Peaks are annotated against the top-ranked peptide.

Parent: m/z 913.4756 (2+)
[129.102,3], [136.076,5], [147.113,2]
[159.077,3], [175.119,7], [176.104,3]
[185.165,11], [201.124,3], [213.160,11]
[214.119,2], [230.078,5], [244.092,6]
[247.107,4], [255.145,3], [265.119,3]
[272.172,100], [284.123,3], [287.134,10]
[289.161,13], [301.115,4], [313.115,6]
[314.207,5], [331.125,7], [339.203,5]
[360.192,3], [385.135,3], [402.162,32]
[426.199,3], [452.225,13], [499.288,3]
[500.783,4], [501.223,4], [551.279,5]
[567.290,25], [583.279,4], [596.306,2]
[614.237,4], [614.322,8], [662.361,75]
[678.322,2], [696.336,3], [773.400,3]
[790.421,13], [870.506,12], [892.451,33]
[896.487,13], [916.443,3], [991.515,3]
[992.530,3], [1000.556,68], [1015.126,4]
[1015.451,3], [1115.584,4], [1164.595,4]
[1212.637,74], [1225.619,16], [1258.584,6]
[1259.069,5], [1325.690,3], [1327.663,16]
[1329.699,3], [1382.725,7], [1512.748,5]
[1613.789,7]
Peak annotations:
imm Y	136.076
internal TG	159.077
y1	175.119
a2	185.165
internal VT	201.124
b2	213.160
internal QD	244.092
internal TGQ	287.134
y3	289.161
internal GQD	301.115
b3	314.207
internal PLQ	339.203
internal TGQD	402.162
y4	452.225
b5	499.288
y9^2	500.783
internal PDPLQ	551.279
b6-18	596.306
y6	662.361
y7-17	773.400
y7	790.421
y9	1000.556
y10	1115.584
b11	1164.595
y11	1212.637
y12	1327.663
y14	1512.748
y15	1613.789
Rank 1: IVTGQDPDPLQPIYGGR
Confidence in the match: very strong
Next best: none
Modifications: none; Molecular formula: C81H128N22O26; Monoisotopic mass: 1824.9370 Da; Error: -0.2 ppm; Bond coverage: 11 of 16; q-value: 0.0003; Protein match: Uncharacterized protein (NEMVEDRAFT_v1g216814, A7SSK6); Protein's organism: Nematostella vectensis; Order not shown by the fragments: I1-V2, G4-Q5, P9-L10, P12-I13

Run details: Derived from Nematostella vectensis. Digestion was done with trypsin. Spectrometer: Q Exactive. Peaks come from MaxQuant's processed lists, in which most multiply charged fragments are given as 1+.